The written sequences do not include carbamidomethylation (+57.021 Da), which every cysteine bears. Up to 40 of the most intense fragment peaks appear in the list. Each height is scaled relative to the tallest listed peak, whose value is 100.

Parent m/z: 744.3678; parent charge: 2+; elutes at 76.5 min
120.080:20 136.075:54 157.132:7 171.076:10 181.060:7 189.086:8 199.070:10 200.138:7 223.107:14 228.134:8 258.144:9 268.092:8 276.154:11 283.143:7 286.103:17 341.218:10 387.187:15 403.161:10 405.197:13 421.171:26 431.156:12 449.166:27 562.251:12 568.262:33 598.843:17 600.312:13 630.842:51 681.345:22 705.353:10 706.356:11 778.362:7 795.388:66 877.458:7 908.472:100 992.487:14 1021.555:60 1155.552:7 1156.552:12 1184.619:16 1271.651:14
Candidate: ESSYLLNLYEEK (0.99)
Modified residues: none; Chemical formula: C67H102N14O24; Theoretical neutral mass: 1486.7191 Da; Cleavages seen: 9 of 11; Precursor neutral mass: 1486.721 Da
Ions assigned:
276.154	y2
405.197	y3
568.262	y4
681.345	y5
795.388	y6
908.472	y7
1021.555	y8
1184.619	y9
1271.651	y10
258.144	y2-18
387.187	y3-18
778.362	y6-17
199.070	b2-18
286.103	b3-18
449.166	b4-18
562.251	b5-18
189.086	a2
200.138	LN-28 internal
228.134	LN internal
341.218	LLN internal
136.075	imm(Y)

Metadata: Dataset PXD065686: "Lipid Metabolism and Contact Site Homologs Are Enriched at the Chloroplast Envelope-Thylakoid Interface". Origin (species): Lathyrus oleraceus. Sample details: material: chloroplast membrane fraction; extract: sucrose gradient membrane fraction, in-gel tryptic digest. The peptides result from digestion with trypsin. Spectra were acquired on Orbitrap Eclipse.